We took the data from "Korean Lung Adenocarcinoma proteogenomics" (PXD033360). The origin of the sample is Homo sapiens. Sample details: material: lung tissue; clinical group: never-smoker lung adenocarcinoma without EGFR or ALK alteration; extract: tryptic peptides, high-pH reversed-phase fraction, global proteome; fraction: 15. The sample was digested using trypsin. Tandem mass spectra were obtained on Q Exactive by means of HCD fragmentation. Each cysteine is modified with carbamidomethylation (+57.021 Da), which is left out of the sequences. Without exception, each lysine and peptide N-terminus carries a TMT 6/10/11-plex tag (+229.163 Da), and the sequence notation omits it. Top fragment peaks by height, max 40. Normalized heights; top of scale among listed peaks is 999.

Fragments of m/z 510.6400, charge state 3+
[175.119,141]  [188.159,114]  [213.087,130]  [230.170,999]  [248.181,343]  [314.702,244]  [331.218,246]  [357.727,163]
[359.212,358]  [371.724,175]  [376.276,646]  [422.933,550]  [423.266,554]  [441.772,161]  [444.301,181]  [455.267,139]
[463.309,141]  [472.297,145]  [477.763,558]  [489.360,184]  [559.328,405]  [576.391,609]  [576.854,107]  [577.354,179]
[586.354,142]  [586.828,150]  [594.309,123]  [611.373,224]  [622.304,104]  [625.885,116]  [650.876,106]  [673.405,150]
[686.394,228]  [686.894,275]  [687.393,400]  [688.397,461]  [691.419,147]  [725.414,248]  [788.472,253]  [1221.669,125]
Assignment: EIRNPDSLK, confident
Elemental formula: C61[13C]8H118N16[15N]2O20
Monoisotopic mass: 1528.8979 Da
Matched intensity: 53%
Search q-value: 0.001
From protein: Protein KRI1 homolog (KRI1, Q8N9T8)
Protein positions: 211-219
Species: Homo sapiens
Neutral mass: 1528.898 Da
Peak annotations: int PD (213.087), tag ion (230.170), b3++ (314.702), a1 (331.218), b1 (359.212), b4++ (371.724), y1 (376.276), a2 (444.301), b2 (472.297), b6++ (477.763), y2 (489.360), y3 (576.391), y8++ (586.354), b3-NH3 (611.373), y4-H2O (673.405), y4 (691.419), b4-NH3 (725.414), y5 (788.472)